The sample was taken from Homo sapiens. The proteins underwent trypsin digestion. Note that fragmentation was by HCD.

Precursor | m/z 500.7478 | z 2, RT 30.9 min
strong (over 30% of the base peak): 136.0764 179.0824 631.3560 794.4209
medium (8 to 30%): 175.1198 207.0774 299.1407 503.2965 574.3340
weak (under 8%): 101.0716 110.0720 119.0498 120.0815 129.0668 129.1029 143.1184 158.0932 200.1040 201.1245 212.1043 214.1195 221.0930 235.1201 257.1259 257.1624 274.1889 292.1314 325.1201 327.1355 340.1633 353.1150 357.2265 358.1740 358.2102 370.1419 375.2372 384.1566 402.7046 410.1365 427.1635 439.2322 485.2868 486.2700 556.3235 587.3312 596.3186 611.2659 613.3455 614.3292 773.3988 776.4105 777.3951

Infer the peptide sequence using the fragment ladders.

The precursor has m/z 500.7478 and charge 2+, which gives a neutral mass of 999.481 Da.

y fragments, read from the C-terminus, starting with one water and one proton (19.018):
y1 175.1198: +156.1020 = R
y2 274.1889: +99.0691 = V
y3 375.2372: +101.0483 = T
y4 503.2965: +128.0593 = Q
y5 574.3340: +71.0375 = A
y6 631.3560: +57.0220 = G
y7 794.4209: +163.0649 = Y
Final y -> MH+: 206.07 = Y with the terminal +43.01

Reading the b ions from the N-terminus, with a proton (1.007) as the start:
b1 207.0774: +206.0701 = Y with the terminal +43.01
b2 370.1419: +163.0645 = Y
b3 427.1635: +57.0216 = G

The spectrum is assigned to [Carbamyl]-YYGAQTVR, calculated mass 999.477 Da.

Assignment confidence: 99%
Ion assignments:
101.0716 imm(Q)
129.0668 int GA
136.0764 imm(Y)
158.0932 y1-NH3
175.1198 y1
179.0824 a1
200.1040 int AQ
201.1245 int TV
207.0774 b1
221.0930 int YG
257.1259 int GAQ
257.1624 y2-NH3
274.1889 y2
292.1314 int YGA
357.2265 y3-H2O
358.1740 int GAQT
358.2102 y3-NH3
370.1419 b2
375.2372 y3
427.1635 b3
485.2868 y4-H2O
486.2700 y4-NH3
503.2965 y4
556.3235 y5-H2O
574.3340 y5
613.3455 y6-H2O
614.3292 y6-NH3
631.3560 y6
776.4105 y7-H2O
777.3951 y7-NH3
794.4209 y7